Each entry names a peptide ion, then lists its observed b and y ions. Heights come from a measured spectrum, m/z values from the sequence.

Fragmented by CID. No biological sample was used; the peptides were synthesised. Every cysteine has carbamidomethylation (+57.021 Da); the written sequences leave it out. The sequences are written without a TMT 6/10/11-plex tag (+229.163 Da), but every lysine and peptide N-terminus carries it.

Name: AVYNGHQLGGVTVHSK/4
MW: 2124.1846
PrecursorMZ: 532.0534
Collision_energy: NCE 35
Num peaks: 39
267.499 1 y5(3+)
301.207 40 b1
338.536 2 y8(3+)
350.221 5 y4(2+)
376.276 29 y1
400.276 5 b2
400.745 10 y5(2+)
418.917 5 y10(3+)
436.235 51 b6(2+)
450.279 5 y6(2+)
463.308 100 y2
464.603 46 y11(3+)
478.790 35 y7(2+)
483.611 13 y12(3+)
500.264 84 b7(2+)
507.301 67 y8(2+)
521.625 25 y13(3+)
554.969 28 b14(3+)
556.806 38 b8(2+)
563.843 90 y9(2+)
575.979 4 y14(3+)
583.979 16 b15(3+)
585.317 18 b9(2+)
600.367 45 y3
609.002 9 y15(3+)
613.828 24 b10(2+)
627.872 29 y10(2+)
663.362 37 b11(2+)
677.382 13 b4
696.401 15 y11(2+)
699.435 9 y4
713.886 18 b12(2+)
724.912 2 y12(2+)
734.403 39 b5
763.420 15 b13(2+)
781.934 2 y13(2+)
800.483 5 y5
871.462 9 b6
999.521 1 b7

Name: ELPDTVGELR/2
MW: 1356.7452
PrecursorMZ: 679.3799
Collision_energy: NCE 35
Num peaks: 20
287.171 1 y5(2+)
288.203 38 y2
359.213 83 b1
417.246 2 y3
443.735 1 y8(2+)
472.297 81 b2
474.267 8 y4
500.277 4 y9(2+)
569.350 7 b3
573.336 8 y5
674.383 86 y6
684.377 38 b4
785.424 16 b5
789.410 6 y7
884.493 25 b6
886.463 100 y8
941.514 10 b7
999.547 43 y9
1070.557 66 b8
1183.641 27 b9

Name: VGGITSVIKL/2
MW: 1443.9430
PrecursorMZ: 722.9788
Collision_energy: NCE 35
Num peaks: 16
329.239 14 b1
386.260 8 b2
443.282 18 b3
489.360 26 y2
556.366 17 b4
602.444 29 y3
657.413 100 b5
701.512 34 y4
744.445 15 b6
788.544 17 y5
843.514 22 b7
889.592 26 y6
956.598 17 b8
1002.676 6 y7
1059.698 8 y8
1116.719 37 y9

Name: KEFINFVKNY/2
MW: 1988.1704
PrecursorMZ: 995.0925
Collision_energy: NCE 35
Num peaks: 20
545.837 3 b5(2+)
587.428 15 b1
619.371 4 b6(2+)
653.382 17 y3
668.905 4 b7(2+)
701.882 13 y9(2+)
716.471 17 b2
752.450 8 y4
847.534 29 b8(2+)
863.539 14 b3
899.519 9 y5
904.556 100 b9(2+)
976.623 9 b4
1013.562 11 y6
1090.666 12 b5
1126.646 7 y7
1237.734 14 b6
1273.714 12 y8
1336.803 17 b7
1402.757 11 y9

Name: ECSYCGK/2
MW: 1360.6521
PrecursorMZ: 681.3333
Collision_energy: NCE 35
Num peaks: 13
359.213 45 b1
376.276 41 y1
433.297 49 y2
502.231 9 y6(2+)
519.243 39 b2
593.328 58 y3
606.275 31 b3
756.391 38 y4
769.339 30 b4
843.423 51 y5
929.369 24 b5
986.391 33 b6
1003.454 100 y6

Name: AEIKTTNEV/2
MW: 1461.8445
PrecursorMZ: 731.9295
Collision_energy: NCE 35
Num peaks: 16
301.207 9 b1
430.250 25 b2
450.800 19 b4(2+)
460.766 5 y6(2+)
501.323 10 b5(2+)
543.334 14 b3
551.847 23 b6(2+)
608.869 36 b7(2+)
673.390 100 b8(2+)
900.592 6 b4
920.525 17 y6
1001.640 3 b5
1033.609 21 y7
1102.687 1 b6
1162.652 12 y8
1216.730 2 b7

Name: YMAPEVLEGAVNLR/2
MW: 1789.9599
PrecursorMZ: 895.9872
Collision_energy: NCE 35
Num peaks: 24
393.234 34 b1
402.246 2 y3
501.314 2 y4
524.274 51 b2
572.352 2 y5
595.311 57 b3
629.373 36 y6
692.364 1 b4
758.416 8 y7
821.406 21 b5
871.500 11 y8
920.475 18 b6
970.568 16 y9
1033.559 11 b7
1099.611 4 y10
1162.602 23 b8
1196.663 100 y11
1219.623 3 b9
1267.700 33 y12
1290.660 6 b10
1389.729 6 b11
1398.741 31 y13
1503.771 3 b12
1616.856 6 b13